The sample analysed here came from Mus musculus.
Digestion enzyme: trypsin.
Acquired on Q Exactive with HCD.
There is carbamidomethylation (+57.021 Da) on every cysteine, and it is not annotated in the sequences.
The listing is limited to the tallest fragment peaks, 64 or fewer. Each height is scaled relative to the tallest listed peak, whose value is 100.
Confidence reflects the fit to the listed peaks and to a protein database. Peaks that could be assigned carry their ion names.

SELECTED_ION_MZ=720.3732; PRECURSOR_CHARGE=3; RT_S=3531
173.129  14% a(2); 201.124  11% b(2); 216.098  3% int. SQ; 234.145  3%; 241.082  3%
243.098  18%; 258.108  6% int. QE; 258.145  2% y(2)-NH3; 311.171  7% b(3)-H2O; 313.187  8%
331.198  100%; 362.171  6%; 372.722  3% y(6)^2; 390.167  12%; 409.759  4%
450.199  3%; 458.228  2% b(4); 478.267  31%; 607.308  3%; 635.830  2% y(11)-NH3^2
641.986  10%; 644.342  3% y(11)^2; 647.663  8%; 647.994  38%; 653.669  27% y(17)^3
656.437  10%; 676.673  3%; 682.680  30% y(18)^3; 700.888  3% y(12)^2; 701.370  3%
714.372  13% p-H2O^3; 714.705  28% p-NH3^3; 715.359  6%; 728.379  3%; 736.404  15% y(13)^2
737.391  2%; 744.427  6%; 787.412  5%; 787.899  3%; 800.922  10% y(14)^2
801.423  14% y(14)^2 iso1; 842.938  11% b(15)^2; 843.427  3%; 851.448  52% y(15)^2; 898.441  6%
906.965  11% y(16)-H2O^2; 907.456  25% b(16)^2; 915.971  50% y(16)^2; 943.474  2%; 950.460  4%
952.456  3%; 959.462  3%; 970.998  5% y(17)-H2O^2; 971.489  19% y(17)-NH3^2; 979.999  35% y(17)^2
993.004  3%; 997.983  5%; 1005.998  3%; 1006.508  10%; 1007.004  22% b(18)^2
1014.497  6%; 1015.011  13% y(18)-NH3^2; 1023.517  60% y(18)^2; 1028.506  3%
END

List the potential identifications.
LSQETEALGRSQDRLEAQK - 0.99